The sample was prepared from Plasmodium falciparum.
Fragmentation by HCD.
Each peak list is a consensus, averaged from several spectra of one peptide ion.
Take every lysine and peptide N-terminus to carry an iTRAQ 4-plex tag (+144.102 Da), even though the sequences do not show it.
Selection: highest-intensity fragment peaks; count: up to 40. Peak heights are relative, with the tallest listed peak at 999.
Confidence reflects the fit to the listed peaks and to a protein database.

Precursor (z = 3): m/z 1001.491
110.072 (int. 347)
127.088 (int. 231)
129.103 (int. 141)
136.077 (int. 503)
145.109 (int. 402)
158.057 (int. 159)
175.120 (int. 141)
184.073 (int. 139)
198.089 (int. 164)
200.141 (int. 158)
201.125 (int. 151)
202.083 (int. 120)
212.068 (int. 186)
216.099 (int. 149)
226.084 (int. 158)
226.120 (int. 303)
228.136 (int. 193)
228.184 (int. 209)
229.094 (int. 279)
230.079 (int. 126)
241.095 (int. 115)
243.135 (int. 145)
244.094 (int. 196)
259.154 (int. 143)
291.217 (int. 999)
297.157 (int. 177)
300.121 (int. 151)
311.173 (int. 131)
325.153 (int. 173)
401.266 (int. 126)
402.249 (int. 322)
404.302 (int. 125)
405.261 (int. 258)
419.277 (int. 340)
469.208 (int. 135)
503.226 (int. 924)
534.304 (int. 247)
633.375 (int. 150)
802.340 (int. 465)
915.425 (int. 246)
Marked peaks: 291.217 = y1, 419.277 = y2, 534.304 = y3, 633.375 = y4, 259.154 = b1, 503.226 = b3, 802.340 = b6, 915.425 = b7, 401.266 = y2-H2O, 402.249 = y2-NH3, 200.141 = internal NL-CO, 216.099 = internal EN-CO, 226.084 = internal EN-H2O, 228.136 = internal NL, 229.094 = internal NN, 243.135 = internal LE, 244.094 = internal EN, 300.121 = internal DPS, 110.072 = imm(H), 145.109 = whole tag
Peptide call: NEDPSDILENNLESVFNGTHVDQK
Confidence: highly likely, 90%
Runners-up: n/a
Modifications: only the fixed ones
Explained intensity: 62%
Bonds covered: 8 of 23
Protein's organism: Plasmodium falciparum